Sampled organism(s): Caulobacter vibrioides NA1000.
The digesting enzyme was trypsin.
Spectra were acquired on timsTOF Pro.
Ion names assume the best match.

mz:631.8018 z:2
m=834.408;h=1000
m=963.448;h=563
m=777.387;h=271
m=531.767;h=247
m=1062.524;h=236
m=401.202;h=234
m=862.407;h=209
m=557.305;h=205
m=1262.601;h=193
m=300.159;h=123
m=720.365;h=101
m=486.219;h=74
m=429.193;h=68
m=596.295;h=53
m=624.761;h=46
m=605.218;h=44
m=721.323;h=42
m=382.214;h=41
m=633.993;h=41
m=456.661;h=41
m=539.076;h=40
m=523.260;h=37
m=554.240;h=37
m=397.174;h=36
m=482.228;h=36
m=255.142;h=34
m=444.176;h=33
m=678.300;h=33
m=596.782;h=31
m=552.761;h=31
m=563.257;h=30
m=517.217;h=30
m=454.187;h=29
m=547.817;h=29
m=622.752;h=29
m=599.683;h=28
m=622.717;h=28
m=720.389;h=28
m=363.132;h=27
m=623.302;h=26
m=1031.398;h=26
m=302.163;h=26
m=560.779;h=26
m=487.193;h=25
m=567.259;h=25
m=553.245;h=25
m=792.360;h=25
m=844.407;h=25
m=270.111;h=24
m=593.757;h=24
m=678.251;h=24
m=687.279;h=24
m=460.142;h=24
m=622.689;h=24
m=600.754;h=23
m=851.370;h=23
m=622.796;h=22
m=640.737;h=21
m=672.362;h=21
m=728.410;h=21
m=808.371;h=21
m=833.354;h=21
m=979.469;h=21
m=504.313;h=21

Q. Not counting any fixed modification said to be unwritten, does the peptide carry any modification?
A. None to report.

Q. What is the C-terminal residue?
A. Leucine or isoleucine (L/I).

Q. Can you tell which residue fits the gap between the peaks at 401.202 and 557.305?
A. For a gap of 156.103, the match is arginine (R), with residue mass 156.101.

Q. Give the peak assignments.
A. y4 = 401.202 | y5 = 557.305 | y6 = 720.365 | y7 = 777.387 | y8 = 834.408 | y9 = 963.448 | y9^2 = 482.228 | y10 = 1062.524 | y10^2 = 531.767 | y11^2 = 596.295 | b3 = 300.159 | b4 = 429.193 | b5 = 486.219 | b8 = 862.407 | y10-NH3^2 = 523.260 | b8-H2O = 844.407 | parent-H2O^2 = 622.796 | parent-NH3^2 = 623.302 | parent = 1262.601

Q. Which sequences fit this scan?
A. {"AEVEGGYRPGDL": "99%"}

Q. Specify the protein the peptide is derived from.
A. Outer membrane protein (CCNA_03609, A0A0H3CCM9), residues 81 to 92.